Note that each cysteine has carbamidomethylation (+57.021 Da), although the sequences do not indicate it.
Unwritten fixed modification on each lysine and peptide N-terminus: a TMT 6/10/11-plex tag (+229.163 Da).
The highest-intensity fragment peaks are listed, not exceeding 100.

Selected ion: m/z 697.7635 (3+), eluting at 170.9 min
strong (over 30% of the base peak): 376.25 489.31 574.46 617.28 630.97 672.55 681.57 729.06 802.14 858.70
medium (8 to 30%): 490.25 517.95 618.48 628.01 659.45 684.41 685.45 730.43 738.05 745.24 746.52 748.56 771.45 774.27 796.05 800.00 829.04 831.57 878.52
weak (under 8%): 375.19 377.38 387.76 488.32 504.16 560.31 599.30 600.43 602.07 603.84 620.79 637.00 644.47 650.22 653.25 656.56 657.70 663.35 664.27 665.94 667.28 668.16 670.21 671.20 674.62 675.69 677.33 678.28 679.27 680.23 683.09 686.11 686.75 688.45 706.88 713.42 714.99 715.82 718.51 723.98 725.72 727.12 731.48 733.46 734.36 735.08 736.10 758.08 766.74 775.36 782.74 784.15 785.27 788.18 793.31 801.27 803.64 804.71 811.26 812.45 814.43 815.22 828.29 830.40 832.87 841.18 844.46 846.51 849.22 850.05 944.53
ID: FLHFPYLLTLQLK, probability 99%
Molecular formula: C99[13C]8H165N19[15N]2O21
Calculated monoisotopic mass: 2090.2698 Da
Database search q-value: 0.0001
From protein: Ubiquitin carboxyl-terminal hydrolase 47 (USP47, Q96K76)
Species: Homo sapiens
Peak annotations:
  802.14 b11++
  672.55 b9-H2O++
  858.70 b12++
  729.06 b10-H2O++
  617.28 y3+
  630.97 b8++
  376.25 y1+
  489.31 y2+
  574.46 b7++
  681.57 b9++
  738.05 b10++
  659.45 y9++
  730.43 y4+
  831.57 y5+
  774.27 b4+
  517.95 b6++
  618.48 y3+ iso1
  944.53 y6+
  731.48 y4+ iso1
  377.38 y1+ iso1
  775.36 b4+ iso1

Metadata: The sample was sourced from Homo sapiens. Experimental condition: material: cells; health: high grade serous ovarian cancer; extract: acetyl-lysine peptide enrichment (acetylome); multiplexed conditions: cell line pairs (platinum-sensitive and resistant), carboplatin 8 h, 24 h or vehicle, plus bridge channel. Proteins were proteolysed with trypsin. Instrument and fragmentation method: Orbitrap Fusion, CID. Expect fragment mass errors of up to 0.5 m/z.